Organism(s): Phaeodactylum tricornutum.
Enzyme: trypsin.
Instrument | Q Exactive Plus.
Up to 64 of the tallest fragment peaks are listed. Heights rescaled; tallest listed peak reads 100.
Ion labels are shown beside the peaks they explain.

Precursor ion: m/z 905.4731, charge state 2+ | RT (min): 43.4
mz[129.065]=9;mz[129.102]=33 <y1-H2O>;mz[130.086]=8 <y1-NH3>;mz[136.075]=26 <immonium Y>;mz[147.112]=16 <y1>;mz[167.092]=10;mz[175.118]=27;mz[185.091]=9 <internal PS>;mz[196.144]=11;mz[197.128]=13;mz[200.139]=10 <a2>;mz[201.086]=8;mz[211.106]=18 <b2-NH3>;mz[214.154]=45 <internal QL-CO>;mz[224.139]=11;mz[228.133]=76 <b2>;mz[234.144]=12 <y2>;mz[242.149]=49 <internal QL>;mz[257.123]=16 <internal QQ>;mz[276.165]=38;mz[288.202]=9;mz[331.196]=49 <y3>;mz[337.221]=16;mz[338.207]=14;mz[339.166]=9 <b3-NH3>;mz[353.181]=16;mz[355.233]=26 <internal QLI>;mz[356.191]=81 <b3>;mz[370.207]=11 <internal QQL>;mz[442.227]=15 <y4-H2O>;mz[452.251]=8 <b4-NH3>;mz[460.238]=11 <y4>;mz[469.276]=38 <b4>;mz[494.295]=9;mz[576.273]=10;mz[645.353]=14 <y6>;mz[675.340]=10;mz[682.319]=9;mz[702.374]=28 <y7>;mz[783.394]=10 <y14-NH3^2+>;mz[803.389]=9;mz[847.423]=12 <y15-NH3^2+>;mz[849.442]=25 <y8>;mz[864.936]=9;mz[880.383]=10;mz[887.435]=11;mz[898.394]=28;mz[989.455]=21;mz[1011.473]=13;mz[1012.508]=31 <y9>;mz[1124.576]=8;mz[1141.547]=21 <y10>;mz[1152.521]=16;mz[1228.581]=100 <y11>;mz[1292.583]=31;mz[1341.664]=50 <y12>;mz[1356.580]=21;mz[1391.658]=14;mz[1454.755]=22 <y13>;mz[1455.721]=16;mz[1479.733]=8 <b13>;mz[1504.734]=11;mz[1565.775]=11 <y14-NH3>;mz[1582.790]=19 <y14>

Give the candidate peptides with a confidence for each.
VQQLISEYFGGKEPSK
Match confidence: very strong

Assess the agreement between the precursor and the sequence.
Expected m/z 905.4727; deviation +0.4 ppm.